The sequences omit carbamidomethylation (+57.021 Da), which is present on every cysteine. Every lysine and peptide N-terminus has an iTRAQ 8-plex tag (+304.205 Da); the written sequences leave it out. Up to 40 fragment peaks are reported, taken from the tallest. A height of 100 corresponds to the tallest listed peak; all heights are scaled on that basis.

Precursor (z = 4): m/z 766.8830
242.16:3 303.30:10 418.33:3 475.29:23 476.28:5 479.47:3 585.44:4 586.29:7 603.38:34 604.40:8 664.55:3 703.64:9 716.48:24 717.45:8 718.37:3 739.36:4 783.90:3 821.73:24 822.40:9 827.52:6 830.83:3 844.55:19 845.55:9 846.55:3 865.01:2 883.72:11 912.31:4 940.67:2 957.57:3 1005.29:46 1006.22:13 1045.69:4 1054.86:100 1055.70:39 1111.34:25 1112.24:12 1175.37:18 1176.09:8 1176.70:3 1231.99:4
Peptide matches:
- FACNGTVIEHPEYGEVIQLQGDQR: 0.99
Elemental formula: C126[13C]7H206N37[15N]O43S; Calculated mass: 3063.5027 Da; Precursor mass error: +0.1 ppm; Matched intensity: 75%; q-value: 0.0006; Observed mass: 3063.503 Da
Annotated peaks: 303.30 y(2), 418.33 y(3), 475.29 y(4), 603.38 y(5), 716.48 y(6), 844.55 y(7), 957.57 y(8), 479.47 y(8)++, 703.64 y(12)++, 912.31 b(13)++, 1005.29 b(15)++, 1054.86 b(16)++, 1111.34 b(17)++, 1175.37 b(18)++, 1231.99 b(19)++, 585.44 y(5)-H2O, 586.29 y(5)-NH3, 827.52 y(7)-NH3, 821.73 b(12)-H2O++, 1045.69 b(16)-H2O++, 476.28 y(4) 13C, 604.40 y(5) 13C, 845.55 y(7) 13C

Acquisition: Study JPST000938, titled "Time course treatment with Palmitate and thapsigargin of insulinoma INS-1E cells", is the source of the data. The sample originates from Rattus rattus. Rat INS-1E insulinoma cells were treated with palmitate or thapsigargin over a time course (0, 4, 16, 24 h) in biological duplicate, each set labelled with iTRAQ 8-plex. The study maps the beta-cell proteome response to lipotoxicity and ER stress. Sample details: material: INS-1E insulinoma cells; strain: INS-1E. Digestion was done with trypsin. Run on LTQ Orbitrap Velos, fragmented with CID. Fragments were measured at unit resolution, so match them within 0.5 m/z.